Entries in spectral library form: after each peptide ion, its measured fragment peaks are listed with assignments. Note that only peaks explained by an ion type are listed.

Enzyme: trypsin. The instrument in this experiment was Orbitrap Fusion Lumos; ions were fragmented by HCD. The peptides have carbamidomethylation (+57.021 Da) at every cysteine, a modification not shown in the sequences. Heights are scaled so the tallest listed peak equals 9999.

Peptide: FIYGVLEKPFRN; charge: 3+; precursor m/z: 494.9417
120.081; 9999 immonium F / 233.166; 7026 a2 / 611.835; 5209 y10 2+ / 136.076; 3195 immonium Y
533.285; 2973 y4 / 790.424; 1711 y6 / 661.380; 1435 y5 / 530.303; 1268 y9 2+
320.162; 1243 int(YGV) / 261.161; 1120 b2 / 221.093; 1112 int(YG) / 903.508; 1099 y7
603.322; 964 y10-NH3 2+ / 452.258; 856 y7 2+ / 668.378; 617 y11 2+
Estimated confidence: 99%